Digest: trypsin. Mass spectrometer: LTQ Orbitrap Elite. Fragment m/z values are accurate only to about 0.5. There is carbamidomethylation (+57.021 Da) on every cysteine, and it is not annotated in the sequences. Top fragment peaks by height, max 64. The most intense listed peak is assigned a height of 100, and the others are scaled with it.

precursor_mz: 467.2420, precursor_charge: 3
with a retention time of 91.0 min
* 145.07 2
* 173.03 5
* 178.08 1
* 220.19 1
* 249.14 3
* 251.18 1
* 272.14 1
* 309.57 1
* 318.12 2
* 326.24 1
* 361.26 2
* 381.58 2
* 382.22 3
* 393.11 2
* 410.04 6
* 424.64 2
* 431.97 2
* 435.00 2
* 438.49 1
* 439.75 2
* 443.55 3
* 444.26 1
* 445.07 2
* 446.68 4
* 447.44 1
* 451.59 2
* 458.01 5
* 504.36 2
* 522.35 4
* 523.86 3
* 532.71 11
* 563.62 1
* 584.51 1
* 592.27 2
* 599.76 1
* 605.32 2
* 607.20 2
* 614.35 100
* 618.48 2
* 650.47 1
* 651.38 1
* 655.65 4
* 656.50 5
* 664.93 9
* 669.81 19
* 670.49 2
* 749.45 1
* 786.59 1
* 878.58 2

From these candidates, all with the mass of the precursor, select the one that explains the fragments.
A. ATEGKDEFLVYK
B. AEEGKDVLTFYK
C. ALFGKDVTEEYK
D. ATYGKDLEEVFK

Choose D, ATYGKDLEEVFK. Matching b and y ions: 7 for A, 2 for B, 3 for C and 13 for D.

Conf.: 0.99
Identified fragments: a2 (145.07), b2 (173.03), y10+++ (410.04), y4 (522.35), y9-H2O++ (523.86), y9++ (532.71), y10-H2O++ (605.32), y10++ (614.35), y11++ (664.93)